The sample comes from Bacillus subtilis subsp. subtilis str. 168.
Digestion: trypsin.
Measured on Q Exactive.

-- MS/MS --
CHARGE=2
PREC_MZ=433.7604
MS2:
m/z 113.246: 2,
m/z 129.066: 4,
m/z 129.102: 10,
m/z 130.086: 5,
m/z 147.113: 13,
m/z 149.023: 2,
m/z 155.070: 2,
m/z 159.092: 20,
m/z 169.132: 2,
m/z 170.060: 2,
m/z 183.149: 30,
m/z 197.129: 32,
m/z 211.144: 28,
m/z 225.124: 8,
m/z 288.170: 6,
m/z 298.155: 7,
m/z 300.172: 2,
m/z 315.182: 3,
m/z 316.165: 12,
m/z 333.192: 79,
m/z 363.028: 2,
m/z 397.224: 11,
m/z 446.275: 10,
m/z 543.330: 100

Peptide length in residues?
The peptide has 7 residues.

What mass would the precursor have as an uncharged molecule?
Result 865.506 Da; calc: (m/z − 1.00728) × 2.

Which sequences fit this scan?
#1 [-17.0265]-QIVPIWK, 99%

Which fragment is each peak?
129.102 -> y1-H2O, 130.086 -> y1-NH3, 147.113 -> y1, 159.092 -> W immonium, 183.149 -> internal PI-CO, 197.129 -> a2, 211.144 -> internal PI, 225.124 -> b2, 300.172 -> internal IW, 315.182 -> y2-H2O, 316.165 -> y2-NH3, 333.192 -> y2, 397.224 -> internal PIW, 446.275 -> y3, 543.330 -> y4

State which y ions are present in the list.
y1, y2, y3 and y4.